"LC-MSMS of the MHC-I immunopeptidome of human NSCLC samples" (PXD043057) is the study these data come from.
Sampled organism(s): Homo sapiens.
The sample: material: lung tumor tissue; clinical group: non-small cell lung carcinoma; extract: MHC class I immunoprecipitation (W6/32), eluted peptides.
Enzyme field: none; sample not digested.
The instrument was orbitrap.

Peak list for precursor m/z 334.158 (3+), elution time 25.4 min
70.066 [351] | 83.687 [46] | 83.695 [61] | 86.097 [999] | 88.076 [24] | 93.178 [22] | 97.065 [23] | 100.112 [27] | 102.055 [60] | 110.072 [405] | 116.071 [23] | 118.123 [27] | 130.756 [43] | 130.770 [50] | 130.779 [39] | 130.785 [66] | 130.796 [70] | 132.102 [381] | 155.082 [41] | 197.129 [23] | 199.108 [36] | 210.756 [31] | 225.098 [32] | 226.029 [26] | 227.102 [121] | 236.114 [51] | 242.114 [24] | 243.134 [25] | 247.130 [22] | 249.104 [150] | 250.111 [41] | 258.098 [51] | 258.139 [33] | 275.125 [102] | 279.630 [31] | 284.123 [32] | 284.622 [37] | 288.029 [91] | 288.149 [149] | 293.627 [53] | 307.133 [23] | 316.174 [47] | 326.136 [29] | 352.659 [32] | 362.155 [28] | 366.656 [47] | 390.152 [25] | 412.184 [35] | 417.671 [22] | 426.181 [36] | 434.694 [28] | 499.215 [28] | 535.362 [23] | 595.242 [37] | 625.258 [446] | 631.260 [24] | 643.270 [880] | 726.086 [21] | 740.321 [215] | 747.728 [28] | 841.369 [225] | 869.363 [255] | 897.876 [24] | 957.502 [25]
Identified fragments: 70.066 -> imm P, 86.097 -> imm L/I, 102.055 -> imm E, 110.072 -> imm H, 132.102 -> y1, 155.082 -> GP internal, 199.108 -> PE-CO internal, 225.098 -> HS internal, 227.102 -> PE internal, 242.114 -> SGP internal, 243.134 -> y2-H2O, 247.130 -> a2, 250.111 -> b4²⁺, 275.125 -> b2, 284.123 -> GPE internal, 284.622 -> b5-H2O²⁺, 293.627 -> b5²⁺, 362.155 -> b3, 426.181 -> b8-H2O²⁺, 499.215 -> b4, 625.258 -> b6-H2O, 643.270 -> b6, 740.321 -> b7, 841.369 -> a8, 869.363 -> b8
First choice: HHSHSGPEI
Probability: 99%
Modifications: none; Monoisotopic mass: 999.4522 Da; Share of listed intensity explained: 75%; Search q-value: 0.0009; Observed mass: 999.452 Da; Order not fixed by the main ion series: none